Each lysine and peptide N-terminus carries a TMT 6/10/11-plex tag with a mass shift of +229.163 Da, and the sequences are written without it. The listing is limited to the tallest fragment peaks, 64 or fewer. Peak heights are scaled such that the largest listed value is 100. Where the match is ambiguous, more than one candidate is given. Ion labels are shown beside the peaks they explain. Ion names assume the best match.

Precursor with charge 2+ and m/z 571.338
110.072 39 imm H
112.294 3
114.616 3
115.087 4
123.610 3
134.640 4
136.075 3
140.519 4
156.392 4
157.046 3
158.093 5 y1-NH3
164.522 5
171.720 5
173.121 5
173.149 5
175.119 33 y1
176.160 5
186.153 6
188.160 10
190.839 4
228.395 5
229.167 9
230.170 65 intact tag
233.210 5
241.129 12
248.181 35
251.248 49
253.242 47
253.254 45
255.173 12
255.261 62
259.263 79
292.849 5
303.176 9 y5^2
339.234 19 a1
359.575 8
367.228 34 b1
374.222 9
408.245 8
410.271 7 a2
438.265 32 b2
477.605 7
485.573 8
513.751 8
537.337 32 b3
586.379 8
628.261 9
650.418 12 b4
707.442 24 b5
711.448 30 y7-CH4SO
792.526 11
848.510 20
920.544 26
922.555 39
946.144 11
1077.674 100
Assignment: HAVLGLM(+15.99)R
Probability correct: 0.85
Also possible: HAVIGLM(+15.99)R (0.15)
Leucine and isoleucine cannot be told apart here.
Modified residues: oxidation on M7; Formula: C47[13C]4H89N14[15N]O12S; Bonds covered: 6 of 7; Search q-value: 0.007; Neutral mass: 1140.661 Da; Order not shown by the fragments: L6-M7

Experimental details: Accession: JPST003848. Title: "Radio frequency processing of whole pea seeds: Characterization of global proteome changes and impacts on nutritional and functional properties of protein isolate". This sample is of Lathyrus oleraceus subsp. oleraceus origin. Experimental condition: material: seed protein isolate. Enzyme: trypsin. Mass spectrometer used: Q Exactive.